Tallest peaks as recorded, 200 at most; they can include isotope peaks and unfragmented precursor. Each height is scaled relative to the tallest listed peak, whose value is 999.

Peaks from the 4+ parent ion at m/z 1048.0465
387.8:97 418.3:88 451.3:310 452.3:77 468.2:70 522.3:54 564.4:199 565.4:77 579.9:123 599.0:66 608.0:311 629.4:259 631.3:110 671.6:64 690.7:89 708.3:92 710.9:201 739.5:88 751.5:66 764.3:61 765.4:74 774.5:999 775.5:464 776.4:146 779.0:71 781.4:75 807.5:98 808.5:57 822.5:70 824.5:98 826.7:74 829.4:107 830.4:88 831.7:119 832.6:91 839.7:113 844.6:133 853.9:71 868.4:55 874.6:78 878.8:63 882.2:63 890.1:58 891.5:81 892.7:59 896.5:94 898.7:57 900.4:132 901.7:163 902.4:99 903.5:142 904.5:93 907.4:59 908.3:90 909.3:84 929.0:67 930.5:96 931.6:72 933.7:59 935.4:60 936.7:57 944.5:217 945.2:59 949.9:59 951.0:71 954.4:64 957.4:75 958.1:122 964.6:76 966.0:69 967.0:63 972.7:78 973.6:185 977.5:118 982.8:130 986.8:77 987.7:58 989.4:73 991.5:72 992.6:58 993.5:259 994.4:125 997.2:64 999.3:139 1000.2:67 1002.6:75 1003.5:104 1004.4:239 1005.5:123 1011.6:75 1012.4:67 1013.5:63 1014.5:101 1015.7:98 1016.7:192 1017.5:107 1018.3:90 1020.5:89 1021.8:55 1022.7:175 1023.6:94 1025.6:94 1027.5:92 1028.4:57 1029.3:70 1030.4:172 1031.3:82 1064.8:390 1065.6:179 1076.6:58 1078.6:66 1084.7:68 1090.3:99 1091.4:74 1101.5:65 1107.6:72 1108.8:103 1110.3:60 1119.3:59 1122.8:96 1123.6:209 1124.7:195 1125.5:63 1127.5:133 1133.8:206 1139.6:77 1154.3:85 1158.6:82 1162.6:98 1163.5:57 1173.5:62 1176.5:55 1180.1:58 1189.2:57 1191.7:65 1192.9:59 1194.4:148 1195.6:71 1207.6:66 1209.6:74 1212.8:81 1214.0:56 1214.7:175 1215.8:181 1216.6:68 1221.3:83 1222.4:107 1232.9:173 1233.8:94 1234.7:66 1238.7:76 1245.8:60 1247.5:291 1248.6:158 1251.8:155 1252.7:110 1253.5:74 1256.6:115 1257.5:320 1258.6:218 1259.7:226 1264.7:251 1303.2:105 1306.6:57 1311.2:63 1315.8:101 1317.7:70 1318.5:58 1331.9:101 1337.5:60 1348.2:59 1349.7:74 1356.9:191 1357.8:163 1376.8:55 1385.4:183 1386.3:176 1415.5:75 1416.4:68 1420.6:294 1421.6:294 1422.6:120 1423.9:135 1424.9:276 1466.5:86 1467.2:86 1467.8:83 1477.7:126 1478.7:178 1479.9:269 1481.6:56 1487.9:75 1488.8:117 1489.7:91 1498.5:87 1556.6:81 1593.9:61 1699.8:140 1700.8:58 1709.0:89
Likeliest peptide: [+304.2071]-YYPTAEEVYGPEVETIVQEEDTQPLTEPIIK[+304.2071] [99%]
Modified residues: a TMTpro tag on the N-terminus and a TMTpro tag on K31
Error: +0.7 ppm
Intensity explained: 27%
Cleavages seen: 18 of 30
Protein: 116 kDa U5 small nuclear ribonucleoprotein component (EFTUD2, Q15029)
Species: Homo sapiens
Peak labels: 451.3 (y1), 564.4 (y2), 774.5 (y4), 903.5 (y5), 1004.4 (y6), 1214.7 (y8), 608.0 (y8 2+), 1022.7 (y15 2+), 1194.4 (y18 2+), 1356.9 (y21 2+), 1385.4 (y22 2+), 468.2 (b1), 631.3 (b2), 829.4 (b4), 900.4 (b5), 1029.3 (b6), 1158.6 (b7), 1257.5 (b8), 1420.6 (b9), 1477.7 (b10), 1251.8 (b19 2+), 1064.8 (b16-H2O 2+), 565.4 (y2 isotope), 775.5 (y4 isotope), 904.5 (y5 isotope), 1005.5 (y6 isotope), 1258.6 (b8 isotope), 1421.6 (b9 isotope)

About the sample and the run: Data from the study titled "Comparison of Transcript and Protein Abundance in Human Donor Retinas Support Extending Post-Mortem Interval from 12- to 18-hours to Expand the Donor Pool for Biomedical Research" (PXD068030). Species sampled: Homo sapiens. Recorded for this sample: material: retina (macular punch inferior to fovea); mixed in multiplex: post-mortem interval 12 h and 18 h, 7 donors; fraction: high pH fraction 21% acetonitrile. Digestion: trypsin. The spectra come from Orbitrap Eclipse, and fragmentation was by CID. Fragments were measured at unit resolution, so match them within 0.5 m/z.